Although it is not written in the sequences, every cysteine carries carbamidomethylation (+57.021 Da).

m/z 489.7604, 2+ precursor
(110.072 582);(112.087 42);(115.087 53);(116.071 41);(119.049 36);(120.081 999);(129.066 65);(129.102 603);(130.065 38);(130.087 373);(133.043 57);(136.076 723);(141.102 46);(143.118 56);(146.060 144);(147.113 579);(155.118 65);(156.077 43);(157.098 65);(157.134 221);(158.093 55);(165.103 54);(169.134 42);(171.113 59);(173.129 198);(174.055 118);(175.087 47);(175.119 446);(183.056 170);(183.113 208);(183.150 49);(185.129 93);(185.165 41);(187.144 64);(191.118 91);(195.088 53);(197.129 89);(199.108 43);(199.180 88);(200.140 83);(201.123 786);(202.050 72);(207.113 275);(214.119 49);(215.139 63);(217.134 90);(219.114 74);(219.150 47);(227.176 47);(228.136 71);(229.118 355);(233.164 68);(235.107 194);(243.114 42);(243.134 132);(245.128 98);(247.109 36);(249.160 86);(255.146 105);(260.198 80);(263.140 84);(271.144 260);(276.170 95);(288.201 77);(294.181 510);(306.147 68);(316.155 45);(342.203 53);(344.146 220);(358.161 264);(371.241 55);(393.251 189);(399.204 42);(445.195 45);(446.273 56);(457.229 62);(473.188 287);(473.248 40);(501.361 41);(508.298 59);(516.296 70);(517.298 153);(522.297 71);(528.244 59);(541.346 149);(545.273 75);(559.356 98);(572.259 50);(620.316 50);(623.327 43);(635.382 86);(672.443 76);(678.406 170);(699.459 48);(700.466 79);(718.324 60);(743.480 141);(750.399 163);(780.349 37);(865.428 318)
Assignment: IDDLEVFK
Match confidence: very strong
Modifications: none; Molecular formula: C45H71N9O15; Error: -0.7 ppm; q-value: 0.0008; Precursor neutral mass: 977.506 Da; Residues whose order the peaks leave open: none
Peak identities:
* 147.113 = y1+
* 294.181 = y2+
* 393.251 = y3+
* 522.297 = y4+
* 635.382 = y5+
* 750.399 = y6+
* 865.428 = y7+
* 229.118 = b2+
* 344.146 = b3+
* 457.229 = b4+
* 129.102 = y1-H2O+
* 130.087 = y1-NH3+
* 276.170 = y2-H2O+
* 201.123 = a2+
* 316.155 = a3+
* 342.203 = int LEV
* 358.161 = int DLE
* 473.188 = int DDLE
* 120.081 = F immonium

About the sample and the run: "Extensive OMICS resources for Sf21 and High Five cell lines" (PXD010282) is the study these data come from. The study covers Spodoptera frugiperda and Trichoplusia ni. Conditions of this sample: strain: Sf21; material: cells; extract: tryptic peptides, high pH reversed-phase prefractionated; method: MaxQuant Andromeda peak list, HCD FTMS. The protease used was trypsin. Multiply charged fragments may be listed at their singly charged m/z, since the data were charge-deconvoluted.